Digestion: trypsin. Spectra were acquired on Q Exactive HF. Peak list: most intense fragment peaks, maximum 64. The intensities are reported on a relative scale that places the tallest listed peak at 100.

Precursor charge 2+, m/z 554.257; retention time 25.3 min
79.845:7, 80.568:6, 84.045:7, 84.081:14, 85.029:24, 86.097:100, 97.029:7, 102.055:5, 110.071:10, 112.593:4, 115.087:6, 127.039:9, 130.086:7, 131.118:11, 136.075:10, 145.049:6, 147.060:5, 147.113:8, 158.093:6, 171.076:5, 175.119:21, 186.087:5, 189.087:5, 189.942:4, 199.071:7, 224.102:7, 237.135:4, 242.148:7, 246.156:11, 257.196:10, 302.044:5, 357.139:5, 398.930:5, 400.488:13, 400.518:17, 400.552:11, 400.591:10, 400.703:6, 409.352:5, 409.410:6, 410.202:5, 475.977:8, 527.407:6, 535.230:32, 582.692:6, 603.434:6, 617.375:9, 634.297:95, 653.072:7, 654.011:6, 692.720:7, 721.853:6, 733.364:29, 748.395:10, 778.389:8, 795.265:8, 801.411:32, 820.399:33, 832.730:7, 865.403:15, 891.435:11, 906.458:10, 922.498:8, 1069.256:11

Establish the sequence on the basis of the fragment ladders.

The neutral mass calculated from the precursor m/z 554.257 and charge 2+ is 1106.499 Da.

For the y series, read from the C-terminus and start from water plus a proton (19.018):
y1 175.119: +156.101 = R
y2 246.156: +71.037 = A
y4 535.230: +289.074 = maybe C(+57.02) + E; order not shown
y5 634.297: +99.067 = V
y6 733.364: +99.067 = V
y7 820.399: +87.035 = S
y8 891.435: +71.036 = A
MH+ - last y ion: 216.07 = maybe D + T, or E + S; order not shown

These singly charged ions give only part of the sequence: [gap 216.07]ASVV[gap 289.074]AR.

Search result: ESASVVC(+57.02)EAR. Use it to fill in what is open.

- ES: calculated 216.075, observed 216.07
- C(+57.02)E: calculated 289.073, observed 289.074
The peptide's calculated mass is 1106.503 Da.

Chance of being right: 0.99
Explained peaks: 84.05 (E-H2O immonium), 102.06 (a_1), 158.09 (y_1-NH3), 175.12 (y_1), 189.09 (a_2), 199.07 (b_2-H2O), 246.16 (y_2), 357.14 (b_4-H2O), 535.23 (y_4), 634.30 (y_5), 733.36 (y_6), 820.40 (y_7), 891.44 (y_8)